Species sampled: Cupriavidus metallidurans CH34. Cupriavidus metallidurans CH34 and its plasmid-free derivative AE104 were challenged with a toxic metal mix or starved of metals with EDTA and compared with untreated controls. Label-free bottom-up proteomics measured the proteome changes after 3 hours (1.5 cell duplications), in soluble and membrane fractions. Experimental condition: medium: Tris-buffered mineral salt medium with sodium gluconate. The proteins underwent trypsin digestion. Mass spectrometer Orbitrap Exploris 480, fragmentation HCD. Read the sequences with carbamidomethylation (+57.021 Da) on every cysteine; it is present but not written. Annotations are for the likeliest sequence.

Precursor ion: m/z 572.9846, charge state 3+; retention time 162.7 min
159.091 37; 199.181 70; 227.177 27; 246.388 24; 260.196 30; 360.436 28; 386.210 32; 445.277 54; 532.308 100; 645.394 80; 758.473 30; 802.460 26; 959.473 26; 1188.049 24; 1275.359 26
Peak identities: 199.181 = a2 | 227.177 = b2 | 260.196 = y2 | 445.277 = y4 | 532.308 = y5 | 645.394 = y6 | 758.473 = y7 | 959.473 = b10
Top hit: LLGEMMAAAALLSANLK (0.90)
Modifications: none
Calculated mass: 1715.9314 Da
Precursor mass error: +0.3 ppm
Share of listed intensity explained: 68%
Backbone bonds with an ion: 6 of 16
From protein: Heat shock protein (Hsp33-like) (hslO, Q1LPI2)
Residues: 47-63
Taxon: Cupriavidus metallidurans
Observed mass: 1715.932 Da